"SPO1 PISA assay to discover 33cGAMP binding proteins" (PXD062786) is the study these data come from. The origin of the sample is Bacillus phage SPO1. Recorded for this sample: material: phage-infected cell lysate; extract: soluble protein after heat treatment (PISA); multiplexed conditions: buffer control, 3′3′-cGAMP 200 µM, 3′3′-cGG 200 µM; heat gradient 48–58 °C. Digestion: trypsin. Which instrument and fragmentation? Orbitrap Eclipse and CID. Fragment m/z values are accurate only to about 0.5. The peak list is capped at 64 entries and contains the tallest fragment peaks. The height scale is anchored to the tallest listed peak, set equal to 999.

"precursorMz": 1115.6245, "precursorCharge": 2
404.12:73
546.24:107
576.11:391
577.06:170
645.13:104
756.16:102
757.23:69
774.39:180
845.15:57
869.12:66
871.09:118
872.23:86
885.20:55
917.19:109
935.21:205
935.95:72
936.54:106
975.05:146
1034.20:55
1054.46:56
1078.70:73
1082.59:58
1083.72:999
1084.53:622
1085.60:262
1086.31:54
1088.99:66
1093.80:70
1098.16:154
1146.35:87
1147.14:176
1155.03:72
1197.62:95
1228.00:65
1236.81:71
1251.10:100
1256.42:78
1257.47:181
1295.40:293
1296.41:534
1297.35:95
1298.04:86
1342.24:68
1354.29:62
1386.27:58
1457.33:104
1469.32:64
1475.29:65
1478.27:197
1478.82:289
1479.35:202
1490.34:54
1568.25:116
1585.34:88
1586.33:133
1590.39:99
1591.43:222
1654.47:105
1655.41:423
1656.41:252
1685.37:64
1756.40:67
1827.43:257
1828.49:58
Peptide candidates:
- [TMTpro]-VAAVEAEGDAQTGINIVLR	very strong, 99%
Elemental formula: C90[13C]7H165N25[15N]2O32 | Calculated mass: 2229.2290 Da | Mass error: +2.5 ppm | Share of listed intensity explained: 16% | Bond coverage: 6 of 18
Peaks accounted for: [(1084.53, "y10+"), (1085.60, "y10+ iso1"), (774.39, "b5+"), (546.24, "b3+"), (645.13, "b4+"), (1146.35, "b9+"), (1256.42, "y12+"), (404.12, "b1+")]